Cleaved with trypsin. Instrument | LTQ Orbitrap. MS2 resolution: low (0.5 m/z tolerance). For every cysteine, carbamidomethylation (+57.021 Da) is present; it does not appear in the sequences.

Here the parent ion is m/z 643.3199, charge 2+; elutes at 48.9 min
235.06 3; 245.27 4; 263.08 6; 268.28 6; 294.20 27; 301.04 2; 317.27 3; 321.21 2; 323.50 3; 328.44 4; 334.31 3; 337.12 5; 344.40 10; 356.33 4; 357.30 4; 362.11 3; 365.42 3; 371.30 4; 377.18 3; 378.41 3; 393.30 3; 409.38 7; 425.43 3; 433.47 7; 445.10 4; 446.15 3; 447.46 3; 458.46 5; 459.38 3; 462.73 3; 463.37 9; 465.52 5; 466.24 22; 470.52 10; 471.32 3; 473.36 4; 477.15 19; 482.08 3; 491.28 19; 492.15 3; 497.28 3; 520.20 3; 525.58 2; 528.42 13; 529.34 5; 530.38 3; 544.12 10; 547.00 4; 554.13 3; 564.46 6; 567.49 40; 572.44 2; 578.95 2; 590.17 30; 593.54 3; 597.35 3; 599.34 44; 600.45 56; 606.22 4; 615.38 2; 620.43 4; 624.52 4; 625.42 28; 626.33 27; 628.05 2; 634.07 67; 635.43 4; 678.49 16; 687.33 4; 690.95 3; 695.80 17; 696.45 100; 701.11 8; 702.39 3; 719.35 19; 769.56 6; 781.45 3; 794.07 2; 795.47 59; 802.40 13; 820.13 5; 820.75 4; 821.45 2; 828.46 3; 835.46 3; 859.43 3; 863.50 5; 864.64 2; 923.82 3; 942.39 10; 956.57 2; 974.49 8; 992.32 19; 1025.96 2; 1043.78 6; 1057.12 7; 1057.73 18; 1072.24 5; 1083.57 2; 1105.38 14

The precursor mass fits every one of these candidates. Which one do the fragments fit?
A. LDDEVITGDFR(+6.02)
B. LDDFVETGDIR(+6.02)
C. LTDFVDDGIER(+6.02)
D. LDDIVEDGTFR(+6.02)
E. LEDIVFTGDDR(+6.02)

Answer: B, LDDFVETGDIR(+6.02). Matched b and y ion counts: 11 for A, 17 for B, 5 for C, 9 for D and 3 for E.

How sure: 0.99
Fragment matches:
ion	m/z
y6	696.45
p-H2O(2+)	634.07
y7	795.47
y5	567.49
b5	590.17
y2	294.20
y4	466.24
b6	719.35
b9	992.32
b4	491.28
y9	1057.73
y6-H2O	678.49
b10	1105.38
b7-H2O	802.40
b3	344.40
y8	942.39
b9-H2O	974.49
y3	409.38
b4-H2O	473.36
b4+i	492.15
b8-H2O	859.43